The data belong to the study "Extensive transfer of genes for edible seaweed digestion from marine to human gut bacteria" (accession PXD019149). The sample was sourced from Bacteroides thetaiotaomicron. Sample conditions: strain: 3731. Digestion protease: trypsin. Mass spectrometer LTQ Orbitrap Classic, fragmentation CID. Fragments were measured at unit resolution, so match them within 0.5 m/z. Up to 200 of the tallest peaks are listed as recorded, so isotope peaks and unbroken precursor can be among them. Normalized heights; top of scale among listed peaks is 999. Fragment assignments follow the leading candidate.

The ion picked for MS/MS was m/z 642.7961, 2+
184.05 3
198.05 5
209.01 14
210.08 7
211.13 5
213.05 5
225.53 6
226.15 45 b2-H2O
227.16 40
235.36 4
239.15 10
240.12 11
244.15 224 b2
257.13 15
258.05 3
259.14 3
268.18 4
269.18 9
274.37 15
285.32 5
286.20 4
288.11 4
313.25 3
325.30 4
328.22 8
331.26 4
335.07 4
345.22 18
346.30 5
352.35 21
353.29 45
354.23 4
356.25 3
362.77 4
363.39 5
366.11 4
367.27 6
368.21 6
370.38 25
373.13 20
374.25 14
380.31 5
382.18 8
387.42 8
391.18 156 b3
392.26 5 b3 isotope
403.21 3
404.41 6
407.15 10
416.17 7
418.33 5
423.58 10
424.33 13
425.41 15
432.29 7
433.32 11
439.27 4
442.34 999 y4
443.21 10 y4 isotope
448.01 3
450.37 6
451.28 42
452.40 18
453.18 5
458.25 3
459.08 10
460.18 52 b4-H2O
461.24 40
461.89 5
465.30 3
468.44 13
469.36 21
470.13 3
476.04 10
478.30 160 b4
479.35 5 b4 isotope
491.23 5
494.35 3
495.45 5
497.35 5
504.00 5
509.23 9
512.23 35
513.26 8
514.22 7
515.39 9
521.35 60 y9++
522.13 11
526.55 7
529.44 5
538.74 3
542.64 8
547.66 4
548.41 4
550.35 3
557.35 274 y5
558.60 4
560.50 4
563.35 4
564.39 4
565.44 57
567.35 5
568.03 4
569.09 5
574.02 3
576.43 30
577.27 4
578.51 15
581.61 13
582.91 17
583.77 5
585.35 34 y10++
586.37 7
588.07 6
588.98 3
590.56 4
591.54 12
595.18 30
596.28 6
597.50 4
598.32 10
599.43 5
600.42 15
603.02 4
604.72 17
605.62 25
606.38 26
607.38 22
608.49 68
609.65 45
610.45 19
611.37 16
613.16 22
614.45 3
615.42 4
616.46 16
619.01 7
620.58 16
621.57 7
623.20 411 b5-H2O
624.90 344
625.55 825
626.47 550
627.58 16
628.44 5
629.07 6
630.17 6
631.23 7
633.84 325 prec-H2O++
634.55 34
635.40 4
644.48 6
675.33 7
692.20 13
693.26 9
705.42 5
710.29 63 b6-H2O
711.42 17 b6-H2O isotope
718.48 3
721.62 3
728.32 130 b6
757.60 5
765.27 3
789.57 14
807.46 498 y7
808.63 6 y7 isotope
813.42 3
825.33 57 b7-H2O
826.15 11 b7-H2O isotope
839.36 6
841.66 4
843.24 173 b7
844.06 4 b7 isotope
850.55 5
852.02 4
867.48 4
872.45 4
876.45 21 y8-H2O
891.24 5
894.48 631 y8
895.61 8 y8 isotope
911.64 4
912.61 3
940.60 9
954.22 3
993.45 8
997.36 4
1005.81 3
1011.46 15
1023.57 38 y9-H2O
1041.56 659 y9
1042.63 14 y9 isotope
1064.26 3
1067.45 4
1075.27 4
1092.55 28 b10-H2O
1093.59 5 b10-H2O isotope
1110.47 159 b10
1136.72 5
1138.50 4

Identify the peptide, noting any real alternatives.
DQFSYSDPAVR (prob. 99%)

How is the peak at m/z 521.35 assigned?
m/z 521.35 corresponds to y9++, i.e. the last 9 residues (FSYSDPAVR), charge 2+.